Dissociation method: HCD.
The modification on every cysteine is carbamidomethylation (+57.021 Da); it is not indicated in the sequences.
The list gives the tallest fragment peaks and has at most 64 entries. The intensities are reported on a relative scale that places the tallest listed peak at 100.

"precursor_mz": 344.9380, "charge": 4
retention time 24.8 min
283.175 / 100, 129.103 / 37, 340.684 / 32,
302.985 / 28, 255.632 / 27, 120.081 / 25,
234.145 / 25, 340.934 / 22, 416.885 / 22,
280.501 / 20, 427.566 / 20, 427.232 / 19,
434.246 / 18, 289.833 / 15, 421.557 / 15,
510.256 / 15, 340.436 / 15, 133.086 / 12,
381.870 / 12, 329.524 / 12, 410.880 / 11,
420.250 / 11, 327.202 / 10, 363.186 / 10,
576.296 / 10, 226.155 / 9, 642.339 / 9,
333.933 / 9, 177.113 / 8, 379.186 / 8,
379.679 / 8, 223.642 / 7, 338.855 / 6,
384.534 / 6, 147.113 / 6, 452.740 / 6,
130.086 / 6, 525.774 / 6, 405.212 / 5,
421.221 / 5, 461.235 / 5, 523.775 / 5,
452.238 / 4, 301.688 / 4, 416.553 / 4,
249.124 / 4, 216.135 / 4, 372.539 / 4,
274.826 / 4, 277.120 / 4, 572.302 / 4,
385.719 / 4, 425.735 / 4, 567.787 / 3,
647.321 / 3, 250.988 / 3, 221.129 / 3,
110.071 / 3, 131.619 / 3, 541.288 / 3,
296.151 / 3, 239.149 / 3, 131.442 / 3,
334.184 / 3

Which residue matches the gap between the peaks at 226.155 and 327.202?
That is a gap of 101.047, so it matches threonine (T) (residue mass 101.048).

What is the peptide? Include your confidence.
PKTFKQHFESK (0.99)

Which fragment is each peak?
mz,ion
110.071,H immonium
120.081,F immonium
129.103,y1-H2O
130.086,y1-NH3
147.113,y1
216.135,y2-H2O
221.129,int. TF-CO
226.155,b2
234.145,y2
249.124,int. TF
255.632,y4 2+
277.120,int. FE
289.833,b7 3+
301.688,b5 2+
327.202,b3
338.855,b8 3+
340.436,prec-H2O 4+
340.684,prec-NH3 4+
340.934,prec-NH3 4+ M+1
363.186,y3
379.186,y6-H2O 2+
379.679,y6-NH3 2+
381.870,b9 3+
384.534,y9 3+
410.880,b10 3+
425.735,b7-NH3 2+
427.232,y10 3+
427.566,y10 3+ M+1
434.246,b7 2+
452.238,y7 2+
510.256,y4
525.774,y8 2+
541.288,int. FKQH
567.787,y9-NH3 2+
572.302,b9 2+
576.296,y9 2+
647.321,y5

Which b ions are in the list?
b2, b3, b5, b7, b8, b9 and b10.

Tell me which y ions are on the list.
y1, y2, y3, y4, y5, y7, y8, y9 and y10.

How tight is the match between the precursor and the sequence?
A theoretical m/z of 344.9385 puts the error at -1.4 ppm.